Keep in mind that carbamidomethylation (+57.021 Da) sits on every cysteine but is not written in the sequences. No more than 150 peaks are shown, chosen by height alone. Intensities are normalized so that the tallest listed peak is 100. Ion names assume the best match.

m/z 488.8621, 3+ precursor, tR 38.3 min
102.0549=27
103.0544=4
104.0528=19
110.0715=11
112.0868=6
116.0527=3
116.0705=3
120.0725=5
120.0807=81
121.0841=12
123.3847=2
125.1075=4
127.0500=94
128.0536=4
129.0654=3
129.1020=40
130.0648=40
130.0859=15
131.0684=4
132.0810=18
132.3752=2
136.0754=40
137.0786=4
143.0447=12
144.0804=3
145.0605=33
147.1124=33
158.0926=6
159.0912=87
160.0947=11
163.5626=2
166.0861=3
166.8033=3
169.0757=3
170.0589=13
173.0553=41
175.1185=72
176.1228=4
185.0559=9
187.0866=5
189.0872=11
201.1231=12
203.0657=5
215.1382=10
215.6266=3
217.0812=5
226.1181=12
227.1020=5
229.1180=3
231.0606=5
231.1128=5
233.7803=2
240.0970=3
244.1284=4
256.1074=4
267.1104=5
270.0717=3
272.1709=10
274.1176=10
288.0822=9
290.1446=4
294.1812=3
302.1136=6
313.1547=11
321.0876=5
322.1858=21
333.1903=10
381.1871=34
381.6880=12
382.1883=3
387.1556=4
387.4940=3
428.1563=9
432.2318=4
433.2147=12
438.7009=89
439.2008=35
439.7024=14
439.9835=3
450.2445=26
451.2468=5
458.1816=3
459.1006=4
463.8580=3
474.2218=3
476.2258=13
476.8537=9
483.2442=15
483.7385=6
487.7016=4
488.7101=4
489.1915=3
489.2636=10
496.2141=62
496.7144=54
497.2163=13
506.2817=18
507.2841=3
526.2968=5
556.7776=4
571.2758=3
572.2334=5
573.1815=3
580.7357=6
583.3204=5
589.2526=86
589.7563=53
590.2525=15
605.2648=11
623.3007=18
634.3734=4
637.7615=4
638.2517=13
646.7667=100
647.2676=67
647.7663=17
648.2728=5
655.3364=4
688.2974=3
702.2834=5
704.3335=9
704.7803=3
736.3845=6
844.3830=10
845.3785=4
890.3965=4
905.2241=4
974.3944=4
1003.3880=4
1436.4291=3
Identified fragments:
y9^2+: 646.7667
y6^2+: 438.7009
imm W: 159.0912
y8^2+: 589.2526
y1: 175.1185
y9^2+ 13C: 647.2676
y7^2+: 496.2141
y7^2+ 13C: 496.7144
y8^2+ 13C: 589.7563
b2: 173.0553
y6^2+ 13C: 439.2008
y5^2+: 381.1871
a2: 145.0605
imm E: 102.0549
y9^2+ 13C2: 647.7663
y8^2+ 13C2: 590.2525
y6^2+ 13C2: 439.7024
y9-NH3^2+: 638.2517
y3: 476.2258
y7^2+ 13C2: 497.2163
y5^2+ 13C: 381.6880
imm W 13C: 160.0947
y4: 605.2648
internal-DW-CO: 274.1176
b3: 288.0822
imm R-NH3: 112.0868
internal-DW: 302.1136
y8-NH3^2+: 580.7357
y1-NH3: 158.0926
internal-DD-CO: 203.0657
y9^2+ 13C3: 648.2728
internal-DD: 231.0606
y2: 290.1446
y9-H2O^2+: 637.7615
y7-NH3: 974.3944
y1 13C: 176.1228
b3-H2O: 270.0717
y5^2+ 13C2: 382.1883
Best match: GDDWN[+0.9840]DREWDR
Confidence: 0.99
Other contenders: n/a
Mods: deamidation on N5
Elemental formula: C61H81N19O24
Monoisotopic mass: 1463.5702 Da
Error: -3.9 ppm
Intensity explained: 54%
Bond coverage: 9 of 10
Order not fixed by the main ion series: G1-D2

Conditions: Origin (species): Homo sapiens. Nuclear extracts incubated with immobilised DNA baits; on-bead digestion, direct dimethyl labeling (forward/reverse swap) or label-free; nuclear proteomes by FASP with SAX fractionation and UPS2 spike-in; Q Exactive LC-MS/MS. The sample: strain: K562; treatment: none (nuclear proteome); extract: nuclear extract, FASP digest; method: label-free, SAX fractionation; fraction: SAX pH 3. Digestion: trypsin. The method of fragmentation was HCD.